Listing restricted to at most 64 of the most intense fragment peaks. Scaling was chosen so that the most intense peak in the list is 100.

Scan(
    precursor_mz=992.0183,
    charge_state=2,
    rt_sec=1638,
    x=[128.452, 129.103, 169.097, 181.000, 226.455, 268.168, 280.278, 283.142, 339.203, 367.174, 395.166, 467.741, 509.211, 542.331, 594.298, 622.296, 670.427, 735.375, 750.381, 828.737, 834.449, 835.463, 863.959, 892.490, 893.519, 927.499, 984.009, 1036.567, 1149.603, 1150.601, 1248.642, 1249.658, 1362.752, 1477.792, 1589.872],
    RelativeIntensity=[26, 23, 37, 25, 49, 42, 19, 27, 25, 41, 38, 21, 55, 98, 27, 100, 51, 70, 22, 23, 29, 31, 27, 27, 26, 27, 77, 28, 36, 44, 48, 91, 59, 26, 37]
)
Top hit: AEGHNLIVNYSDKPGALGK
Confidence: probable
Alternatives: none close
Modified residues: none; Molecular formula: C87H139N25O28; Calculated mass: 1982.0221 Da; Share of listed intensity explained: 44%; Precursor neutral mass: 1982.022 Da; Order not shown by the fragments: A1-H4, N9-D12, P14-K19
Annotated peaks:
  129.103 y1-H2O
  339.203 internal-PGAL
  367.174 a4
  395.166 b4
  509.211 b5
  542.331 y6
  594.298 a6
  622.296 b6
  670.427 y7
  735.375 b7
  834.449 b8
  1149.603 y11
  1150.601 y11 isotope

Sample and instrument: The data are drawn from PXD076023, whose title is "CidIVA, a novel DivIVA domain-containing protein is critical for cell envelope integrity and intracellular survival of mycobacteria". Sample details: organism: Mycobacterium smegmatis; material: cell lysate immunoprecipitate; treatment: anti-FLAG pull-down; time: 12 h growth. Cleaved with trypsin. Mass spectrometer orbitrap, fragmentation HCD.